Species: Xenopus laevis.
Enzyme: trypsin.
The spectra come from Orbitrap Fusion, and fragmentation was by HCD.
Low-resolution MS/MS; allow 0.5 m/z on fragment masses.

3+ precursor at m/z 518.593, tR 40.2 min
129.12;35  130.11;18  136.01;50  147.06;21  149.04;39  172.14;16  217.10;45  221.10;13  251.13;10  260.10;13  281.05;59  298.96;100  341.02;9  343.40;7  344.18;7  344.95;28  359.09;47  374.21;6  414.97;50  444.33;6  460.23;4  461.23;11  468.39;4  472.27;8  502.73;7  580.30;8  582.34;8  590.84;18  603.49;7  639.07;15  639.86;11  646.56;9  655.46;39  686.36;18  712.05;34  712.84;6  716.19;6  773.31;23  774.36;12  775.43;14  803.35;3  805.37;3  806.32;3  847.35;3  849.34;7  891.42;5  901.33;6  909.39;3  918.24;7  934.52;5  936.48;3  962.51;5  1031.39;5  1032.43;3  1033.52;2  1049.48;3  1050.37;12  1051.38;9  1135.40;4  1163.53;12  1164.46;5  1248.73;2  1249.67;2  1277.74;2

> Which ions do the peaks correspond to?
| m/z | ion |
|---|---|
| 147.06 | y(1) |
| 260.10 | y(2) |
| 461.23 | y(4) |
| 281.05 | y(5) 2+ |
| 909.39 | y(8) |
| 655.46 | y(11) 2+ |
| 712.05 | y(12) 2+ |
| 847.35 | b(7) |
| 129.12 | y(1)-H2O |
| 891.42 | y(8)-H2O |
| 646.56 | y(11)-H2O 2+ |
| 217.10 | a(2) |
| 590.84 | b(10) 2+ or y(10) 2+ |
| 1163.53 | y(10)-NH3 or b(10)-NH3 |

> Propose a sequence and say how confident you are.
MLEDRDSFVSNLK (0.99)

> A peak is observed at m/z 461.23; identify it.
The peak at m/z 461.23 belongs to y(4), i.e. the last 4 residues (SNLK), charge 1+.

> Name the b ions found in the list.
b7.

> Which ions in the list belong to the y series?
y1, y2, y4, y5, y8, y11 and y12.

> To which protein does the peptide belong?
Eukaryotic translation initiation factor 3 subunit A (eif3a, A2VD00), residues 753 to 765; it is shared, with other genes numbering 1.